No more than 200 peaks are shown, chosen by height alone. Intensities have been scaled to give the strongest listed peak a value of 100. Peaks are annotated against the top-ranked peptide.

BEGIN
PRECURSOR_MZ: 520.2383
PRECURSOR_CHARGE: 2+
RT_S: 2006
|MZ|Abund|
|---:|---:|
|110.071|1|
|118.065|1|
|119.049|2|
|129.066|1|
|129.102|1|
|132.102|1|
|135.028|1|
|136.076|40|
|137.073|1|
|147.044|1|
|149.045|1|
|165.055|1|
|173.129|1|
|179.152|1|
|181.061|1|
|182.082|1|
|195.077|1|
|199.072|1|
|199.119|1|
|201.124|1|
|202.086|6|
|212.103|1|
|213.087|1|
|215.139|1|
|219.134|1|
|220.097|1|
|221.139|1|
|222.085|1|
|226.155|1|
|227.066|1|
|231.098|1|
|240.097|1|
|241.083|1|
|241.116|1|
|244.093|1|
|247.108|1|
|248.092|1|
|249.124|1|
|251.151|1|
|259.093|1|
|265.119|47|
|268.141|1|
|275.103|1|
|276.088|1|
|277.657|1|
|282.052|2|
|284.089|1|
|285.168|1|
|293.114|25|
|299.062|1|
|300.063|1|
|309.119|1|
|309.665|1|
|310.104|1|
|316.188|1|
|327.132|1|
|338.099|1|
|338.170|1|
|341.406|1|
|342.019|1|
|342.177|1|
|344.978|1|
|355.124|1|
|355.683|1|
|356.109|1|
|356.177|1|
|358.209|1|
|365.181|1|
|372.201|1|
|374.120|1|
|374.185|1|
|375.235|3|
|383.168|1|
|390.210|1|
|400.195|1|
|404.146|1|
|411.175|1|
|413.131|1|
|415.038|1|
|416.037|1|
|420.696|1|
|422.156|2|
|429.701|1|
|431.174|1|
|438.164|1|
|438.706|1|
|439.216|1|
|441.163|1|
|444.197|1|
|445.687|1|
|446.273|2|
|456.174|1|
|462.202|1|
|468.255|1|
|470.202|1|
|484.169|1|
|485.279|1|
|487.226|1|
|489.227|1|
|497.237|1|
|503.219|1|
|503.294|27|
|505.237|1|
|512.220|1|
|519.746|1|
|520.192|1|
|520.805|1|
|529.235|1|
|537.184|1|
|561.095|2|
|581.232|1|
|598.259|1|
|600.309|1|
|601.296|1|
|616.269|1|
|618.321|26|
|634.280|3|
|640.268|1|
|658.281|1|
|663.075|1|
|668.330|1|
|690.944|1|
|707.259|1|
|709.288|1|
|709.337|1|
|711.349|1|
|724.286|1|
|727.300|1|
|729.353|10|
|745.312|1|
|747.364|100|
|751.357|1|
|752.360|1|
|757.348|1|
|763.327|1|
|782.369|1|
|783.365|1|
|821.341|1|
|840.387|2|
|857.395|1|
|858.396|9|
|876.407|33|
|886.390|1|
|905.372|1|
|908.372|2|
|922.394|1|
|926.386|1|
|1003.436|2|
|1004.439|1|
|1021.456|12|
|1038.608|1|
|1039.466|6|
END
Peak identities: 129.066 is int GA, 132.102 is y1, 136.076 is immonium Y, 201.124 is y2-H2O, 219.134 is y2, 231.098 is int EE-CO, 241.083 is int EE-H2O, 244.093 is int DGA, 259.093 is int EE, 265.119 is a2, 275.103 is b2-H2O, 285.168 is int GAR, 293.114 is b2, 309.665 is y6 2+, 356.109 is int EED-H2O, 358.209 is y3-NH3, 365.181 is y7-H2O 2+, 372.201 is int GARS, 374.120 is int EED, 374.185 is y7 2+, 375.235 is y3, 400.195 is int DGAR, 404.146 is b3-H2O, 411.175 is b7 2+, 422.156 is b3, 429.701 is y8-H2O 2+, 438.706 is y8 2+, 445.687 is b8-H2O 2+, 446.273 is y4, 485.279 is y5-H2O, 503.294 is y5, 537.184 is b4, 600.309 is y6-H2O, 601.296 is y6-NH3, 618.321 is y6, 729.353 is y7-H2O, 747.364 is y7, 821.341 is b7, 858.396 is y8-H2O, 876.407 is y8, 908.372 is b8, 1039.466 is precursor
Leading candidate: YEEDGARSI
Conf.: 99%
Not ruled out: nothing close
Formula: C43H66N12O18 | Calculated mass: 1038.4618 Da | Explained intensity: 82% | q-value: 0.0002 | Protein: Alpha-centractin (ACTR1A, P61163) | Protein's organism: Homo sapiens | Observed mass: 1038.462 Da | Order not fixed by the main ion series: none

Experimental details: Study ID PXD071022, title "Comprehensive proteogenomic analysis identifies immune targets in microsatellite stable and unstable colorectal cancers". Origin (species): Homo sapiens. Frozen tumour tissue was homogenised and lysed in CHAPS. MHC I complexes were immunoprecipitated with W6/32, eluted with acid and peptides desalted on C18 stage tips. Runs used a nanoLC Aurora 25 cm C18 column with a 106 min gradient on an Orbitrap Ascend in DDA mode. Recorded for this sample: material: primary tumor tissue (large intestine); clinical group: mucinous adenocarcinoma; extract: HLA class I peptides (W6/32 immunoprecipitation). The peptides went into the measurement without being digested by a protease. Instrument of acquisition: Orbitrap Ascend.